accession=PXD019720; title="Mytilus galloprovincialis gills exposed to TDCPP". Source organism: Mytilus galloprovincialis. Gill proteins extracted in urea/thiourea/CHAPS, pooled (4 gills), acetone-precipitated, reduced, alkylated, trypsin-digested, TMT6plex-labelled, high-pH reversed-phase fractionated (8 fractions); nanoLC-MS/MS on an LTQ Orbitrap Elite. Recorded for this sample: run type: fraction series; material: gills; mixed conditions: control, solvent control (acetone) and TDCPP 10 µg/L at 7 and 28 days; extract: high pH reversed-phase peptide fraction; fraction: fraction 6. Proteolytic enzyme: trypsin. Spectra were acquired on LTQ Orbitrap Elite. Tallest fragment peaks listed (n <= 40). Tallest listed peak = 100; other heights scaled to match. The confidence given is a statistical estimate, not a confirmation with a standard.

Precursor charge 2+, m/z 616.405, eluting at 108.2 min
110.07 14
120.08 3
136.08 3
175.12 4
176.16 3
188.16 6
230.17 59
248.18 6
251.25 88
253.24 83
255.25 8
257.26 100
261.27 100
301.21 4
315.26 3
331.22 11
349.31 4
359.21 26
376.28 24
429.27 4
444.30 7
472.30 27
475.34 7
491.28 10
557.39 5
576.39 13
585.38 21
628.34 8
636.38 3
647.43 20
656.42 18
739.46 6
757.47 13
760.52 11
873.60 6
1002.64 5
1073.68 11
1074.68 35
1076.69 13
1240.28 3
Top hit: (+229.16)-ELIATVK(+229.16)
Assignment confidence: very strong, 99%
Could also be: none
Chemical formula: C51[13C]8H104N10[15N]2O15
Calculated monoisotopic mass: 1230.7953 Da
Matched intensity: 35%
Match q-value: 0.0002
Measured neutral mass: 1230.795 Da
Order not fixed by the main ion series: none
Peak assignments:
mz,ion
230.17,whole tag
472.30,b2
359.21,b1
376.28,y1
585.38,b3
647.43,y4
656.42,b4
576.39,y3
757.47,b5
331.22,a1
760.52,y5
444.30,a2
475.34,y2
873.60,y6
739.46,b5-H2O
557.39,a3